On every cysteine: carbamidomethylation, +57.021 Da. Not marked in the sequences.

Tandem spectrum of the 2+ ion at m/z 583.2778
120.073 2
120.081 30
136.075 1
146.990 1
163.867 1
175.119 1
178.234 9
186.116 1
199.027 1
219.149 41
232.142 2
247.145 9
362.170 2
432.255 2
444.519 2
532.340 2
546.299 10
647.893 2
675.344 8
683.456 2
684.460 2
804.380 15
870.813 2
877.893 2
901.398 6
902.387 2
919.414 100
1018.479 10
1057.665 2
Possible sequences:
1. FVDEENSLGR: 99%
Mods: none; Elemental formula: C49H76N14O19; Mass error: -0.1 ppm; Bond coverage: 8 of 9; Source protein: Uncharacterized protein LOC113492293 (LOC113492293, A0A7E5VB78); Residues: 721-730; Protein's organism: Trichoplusia ni; Neutral mass: 1164.541 Da; Residues whose order the peaks leave open: S7-L8
Identified fragments: 120.081 imm F | 175.119 y1 | 219.149 a2 | 232.142 y2 | 247.145 b2 | 362.170 b3 | 432.255 y4 | 546.299 y5 | 675.344 y6 | 804.380 y7 | 901.398 y8-H2O | 902.387 y8-NH3 | 919.414 y8 | 1018.479 y9

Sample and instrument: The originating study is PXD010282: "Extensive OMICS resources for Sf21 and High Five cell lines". Species listed for the study: Spodoptera frugiperda and Trichoplusia ni. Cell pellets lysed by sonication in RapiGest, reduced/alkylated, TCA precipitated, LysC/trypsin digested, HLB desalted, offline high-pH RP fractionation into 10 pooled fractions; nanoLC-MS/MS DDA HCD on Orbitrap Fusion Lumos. Sample details: strain: High Five; material: cells; extract: tryptic peptides, high pH reversed-phase prefractionated; method: MaxQuant Andromeda peak list, HCD FTMS. Protein digestion was performed with trypsin. Note that fragments of known charge are reported as if singly charged.